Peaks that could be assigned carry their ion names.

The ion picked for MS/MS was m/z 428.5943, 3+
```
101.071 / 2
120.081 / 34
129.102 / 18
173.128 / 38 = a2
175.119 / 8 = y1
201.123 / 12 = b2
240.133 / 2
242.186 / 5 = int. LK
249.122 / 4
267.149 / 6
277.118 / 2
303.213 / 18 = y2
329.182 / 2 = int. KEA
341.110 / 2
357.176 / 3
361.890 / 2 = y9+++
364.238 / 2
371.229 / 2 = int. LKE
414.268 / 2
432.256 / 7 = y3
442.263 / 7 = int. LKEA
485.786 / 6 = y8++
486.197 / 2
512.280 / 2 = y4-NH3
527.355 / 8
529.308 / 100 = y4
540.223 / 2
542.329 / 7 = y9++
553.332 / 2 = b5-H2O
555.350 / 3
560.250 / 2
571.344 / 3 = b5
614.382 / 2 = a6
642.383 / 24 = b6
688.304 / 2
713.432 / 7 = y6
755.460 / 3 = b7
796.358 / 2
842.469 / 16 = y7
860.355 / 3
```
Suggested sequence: TVLKEAIPEKR
Certainty: 99%
Molecular formula: C57H102N16O17
Calculated monoisotopic mass: 1282.7609 Da
Share of listed intensity explained: 73%
From protein: Citrate synthase (SMACR_05990, A0A8S8ZT26)
Location: 36-46
Neutral mass: 1282.761 Da
Residues the ladder does not order: T1-V2

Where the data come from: This one is from Sordaria macrospora. Digestion: trypsin.